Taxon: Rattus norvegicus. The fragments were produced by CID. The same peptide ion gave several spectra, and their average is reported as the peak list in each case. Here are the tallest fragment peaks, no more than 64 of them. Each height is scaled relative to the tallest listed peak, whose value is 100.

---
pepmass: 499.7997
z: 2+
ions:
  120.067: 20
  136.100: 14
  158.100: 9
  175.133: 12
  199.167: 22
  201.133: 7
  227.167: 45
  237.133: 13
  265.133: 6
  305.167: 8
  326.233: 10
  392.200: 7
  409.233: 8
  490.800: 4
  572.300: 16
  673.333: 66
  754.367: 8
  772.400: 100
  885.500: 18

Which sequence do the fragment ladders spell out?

The precursor m/z of 499.7997 at charge 2+ translates to a neutral mass of 997.585 Da.

Stepping through the y ions from the C-terminus, beginning from water plus a proton (19.018):
y 409.233: +390.215 = unidentified residues
y 572.300: +163.067 = Y
y 673.333: +101.033 = T
y 772.400: +99.067 = V
Subtract the last y ion from the whole peptide (MH+): 226.19 = unidentified residues

b series, N-terminal end first, starting from the mass of a proton (1.007):
b2 227.167: +226.160 = a mass that would fit L/I + L/I
b3 326.233: +99.066 = V

Sequence with mass gaps: {226.160}VTY{390.215}.

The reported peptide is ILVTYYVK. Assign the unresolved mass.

226.160: IL, 226.168 by calculation
390.215: YVK, 390.227 by calculation
Total: 997.585 Da calculated, 997.585 Da from the precursor.

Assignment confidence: secure
Fragment matches: 409.233 = y3+, 572.300 = y4+, 673.333 = y5+, 772.400 = y6+, 227.167 = b2+, 326.233 = b3+, 392.200 = y3-NH3+